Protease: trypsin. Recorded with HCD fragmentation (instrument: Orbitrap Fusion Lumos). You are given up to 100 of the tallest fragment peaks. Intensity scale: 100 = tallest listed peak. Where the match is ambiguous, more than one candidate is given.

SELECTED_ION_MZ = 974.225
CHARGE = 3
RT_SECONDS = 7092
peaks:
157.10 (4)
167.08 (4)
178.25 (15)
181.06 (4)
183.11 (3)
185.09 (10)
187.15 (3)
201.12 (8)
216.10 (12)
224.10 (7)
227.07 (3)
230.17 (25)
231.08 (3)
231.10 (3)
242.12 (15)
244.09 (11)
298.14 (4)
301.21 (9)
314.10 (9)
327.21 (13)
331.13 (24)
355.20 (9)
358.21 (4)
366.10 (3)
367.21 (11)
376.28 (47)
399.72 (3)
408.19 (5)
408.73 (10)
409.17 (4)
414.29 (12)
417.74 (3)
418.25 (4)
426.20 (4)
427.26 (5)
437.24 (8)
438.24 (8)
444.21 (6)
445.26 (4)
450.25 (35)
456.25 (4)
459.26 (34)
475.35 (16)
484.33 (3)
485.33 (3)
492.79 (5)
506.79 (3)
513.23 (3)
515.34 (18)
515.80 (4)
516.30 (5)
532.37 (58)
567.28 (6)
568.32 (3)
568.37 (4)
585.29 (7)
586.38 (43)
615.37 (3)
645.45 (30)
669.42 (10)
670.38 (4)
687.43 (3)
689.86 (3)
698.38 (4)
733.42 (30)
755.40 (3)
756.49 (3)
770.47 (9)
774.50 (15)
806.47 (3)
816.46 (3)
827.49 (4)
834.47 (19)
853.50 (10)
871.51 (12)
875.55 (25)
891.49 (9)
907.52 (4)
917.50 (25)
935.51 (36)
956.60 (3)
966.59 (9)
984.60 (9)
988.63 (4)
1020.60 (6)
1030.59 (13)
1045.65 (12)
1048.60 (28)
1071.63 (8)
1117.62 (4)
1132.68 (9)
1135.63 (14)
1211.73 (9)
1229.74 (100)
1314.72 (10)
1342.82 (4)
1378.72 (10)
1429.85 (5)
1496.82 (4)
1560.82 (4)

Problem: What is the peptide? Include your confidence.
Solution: {"[TMT6plex]-ALTAM[Oxidation]TTLSQDISIPSGLTELGVK[TMT6plex]": 0.99}

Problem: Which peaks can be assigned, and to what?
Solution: 157.10 -> internal-GV, 167.08 -> internal-PS-H2O, 183.11 -> internal-LS-H2O, 185.09 -> internal-PS, 201.12 -> internal-LS, 216.10 -> internal-SQ, 224.10 -> internal-PSG-H2O, 230.17 -> whole tag, 231.10 -> internal-TE, 242.12 -> internal-PSG, 244.09 -> internal-QD, 301.21 -> b_1+, 331.13 -> internal-SQD, 355.20 -> internal-IPSG, 376.28 -> y_1+, 414.29 -> b_2+, 444.21 -> internal-LSQD, 456.25 -> internal-PSGLT, 475.35 -> y_2+, 515.34 -> b_3+, 532.37 -> y_3+, 568.37 -> b_4-H2O+, 585.29 -> internal-PSGLTE, 586.38 -> b_4+, 615.37 -> y_10++, 645.45 -> y_4+, 669.42 -> b_5-CH4SO+, 733.42 -> b_5+, 756.49 -> y_5-H2O+, 770.47 -> b_6-CH4SO+, 774.50 -> y_5+, 806.47 -> a_6+, 816.46 -> b_6-H2O+, 834.47 -> b_6+, 871.51 -> b_7-CH4SO+, 875.55 -> y_6+, 907.52 -> a_7+, 917.50 -> b_7-H2O+, 935.51 -> b_7+, 984.60 -> b_8-CH4SO+, 988.63 -> y_7+, 1020.60 -> a_8+, 1030.59 -> b_8-H2O+, 1045.65 -> y_8+, 1048.60 -> b_8+, 1071.63 -> b_9-CH4SO+, 1117.62 -> b_9-H2O+, 1132.68 -> y_9+, 1135.63 -> b_9+, 1211.73 -> y_10-H2O+, 1229.74 -> y_10+, 1314.72 -> b_11-CH4SO+, 1342.82 -> y_11+, 1378.72 -> b_11+, 1429.85 -> y_12+, 1560.82 -> b_13-H2O+